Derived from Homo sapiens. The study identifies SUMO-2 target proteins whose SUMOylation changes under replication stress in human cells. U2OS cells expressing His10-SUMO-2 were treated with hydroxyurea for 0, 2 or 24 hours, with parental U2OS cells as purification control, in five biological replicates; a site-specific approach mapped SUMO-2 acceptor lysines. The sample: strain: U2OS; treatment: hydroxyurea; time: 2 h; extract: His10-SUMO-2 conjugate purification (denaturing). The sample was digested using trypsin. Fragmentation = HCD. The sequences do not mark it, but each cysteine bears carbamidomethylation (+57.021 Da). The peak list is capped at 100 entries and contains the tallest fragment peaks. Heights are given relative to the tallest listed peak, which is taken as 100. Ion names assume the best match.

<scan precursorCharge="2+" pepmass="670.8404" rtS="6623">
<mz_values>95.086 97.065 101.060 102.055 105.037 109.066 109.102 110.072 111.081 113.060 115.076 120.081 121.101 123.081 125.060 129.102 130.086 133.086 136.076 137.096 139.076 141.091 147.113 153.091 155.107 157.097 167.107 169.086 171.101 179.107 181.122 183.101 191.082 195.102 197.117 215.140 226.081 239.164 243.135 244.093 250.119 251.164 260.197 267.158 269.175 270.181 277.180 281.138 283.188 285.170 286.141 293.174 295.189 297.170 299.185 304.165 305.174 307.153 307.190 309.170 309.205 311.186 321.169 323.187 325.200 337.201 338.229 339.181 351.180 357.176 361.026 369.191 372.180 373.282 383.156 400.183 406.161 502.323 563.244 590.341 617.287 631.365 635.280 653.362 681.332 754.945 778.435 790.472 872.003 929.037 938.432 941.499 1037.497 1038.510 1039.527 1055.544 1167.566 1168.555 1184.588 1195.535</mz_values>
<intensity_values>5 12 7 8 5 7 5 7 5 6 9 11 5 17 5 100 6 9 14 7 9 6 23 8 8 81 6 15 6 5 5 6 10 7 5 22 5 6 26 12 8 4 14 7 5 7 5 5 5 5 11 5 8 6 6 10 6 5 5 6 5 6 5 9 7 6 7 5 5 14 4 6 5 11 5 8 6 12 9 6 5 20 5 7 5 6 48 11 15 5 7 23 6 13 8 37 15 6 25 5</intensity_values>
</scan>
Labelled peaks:
immonium E	102.055
immonium F	120.081
a1	129.102
y1-NH3	130.086
immonium Y	136.076
y1	147.113
b1	157.097
internal-EL-CO	215.140
internal-EN-H2O	226.081
internal-EL	243.135
internal-EN	244.093
y2	260.197
b2	286.141
y3	373.282
b3-NH3	383.156
b3	400.183
internal-FEE	406.161
y4	502.323
b4	563.244
y5	631.365
y6	778.435
y7	941.499
y8-NH3	1038.510
y8	1055.544
y9-NH3	1167.566
y9	1184.588
Candidate sequences:
1. (carb)-LENYFEELLK - very high, 99%
Mods: carbamylation on the N-terminus
Formula: C62H93N13O20
Calculated mass: 1339.6660 Da
Mass error: +0.2 ppm
Matched intensity: 53%
Bond coverage: 9 of 9
Neutral mass: 1339.666 Da
Order not shown by the fragments: none